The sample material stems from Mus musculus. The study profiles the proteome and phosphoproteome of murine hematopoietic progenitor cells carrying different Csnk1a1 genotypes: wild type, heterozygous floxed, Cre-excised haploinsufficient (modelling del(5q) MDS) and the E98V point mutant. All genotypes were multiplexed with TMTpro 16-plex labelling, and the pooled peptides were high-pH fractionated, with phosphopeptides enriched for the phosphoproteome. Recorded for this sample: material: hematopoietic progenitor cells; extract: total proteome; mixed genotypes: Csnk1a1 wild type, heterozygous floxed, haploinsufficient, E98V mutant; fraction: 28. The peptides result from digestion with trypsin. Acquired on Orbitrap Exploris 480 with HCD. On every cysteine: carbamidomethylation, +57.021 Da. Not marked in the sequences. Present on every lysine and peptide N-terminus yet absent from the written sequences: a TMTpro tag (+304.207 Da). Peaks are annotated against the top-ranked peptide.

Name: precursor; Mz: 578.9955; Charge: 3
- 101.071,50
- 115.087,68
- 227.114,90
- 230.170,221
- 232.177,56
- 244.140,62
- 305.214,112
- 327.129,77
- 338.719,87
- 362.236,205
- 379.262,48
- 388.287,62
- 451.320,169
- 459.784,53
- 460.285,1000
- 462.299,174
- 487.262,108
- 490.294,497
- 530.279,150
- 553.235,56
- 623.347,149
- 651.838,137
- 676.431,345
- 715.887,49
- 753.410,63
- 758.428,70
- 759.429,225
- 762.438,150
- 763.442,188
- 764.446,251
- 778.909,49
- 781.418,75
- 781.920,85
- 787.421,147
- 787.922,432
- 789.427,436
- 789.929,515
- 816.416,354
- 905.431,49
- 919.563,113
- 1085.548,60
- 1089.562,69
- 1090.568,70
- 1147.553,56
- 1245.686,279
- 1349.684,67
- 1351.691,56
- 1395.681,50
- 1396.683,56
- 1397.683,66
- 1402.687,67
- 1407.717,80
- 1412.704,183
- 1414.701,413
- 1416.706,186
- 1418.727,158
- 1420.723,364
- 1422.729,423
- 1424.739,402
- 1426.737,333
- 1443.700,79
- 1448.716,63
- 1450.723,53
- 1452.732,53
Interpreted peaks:
y1 +K	451.320
y3 +PQ	676.431
y3++	338.719
y5 +SR	919.563
y5++	460.285
y9	1245.686
y9++	623.347
b1 +G	362.236
b2 +Q	490.294
b6	816.416
b8++ +SR	530.279
a2	462.299
int. PGGD	327.129
imm. Q	101.071
cleaved tag	305.214
Best candidate: GQPGGDSRPQK - 95%
Chemical formula: C61[13C]14H125N19[15N]4O23
Theoretical neutral mass: 1733.9670 Da
Precursor error: -1.3 ppm
Matched intensity: 34%
Cleavages seen: 5 of 10
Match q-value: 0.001
Source protein: DNA-binding protein SMUBP-2 (Ighmbp2, P40694)
Species: Mus musculus
Neutral mass: 1733.965 Da
Residues whose order the peaks leave open: P3-D6, S7-R8, P9-Q10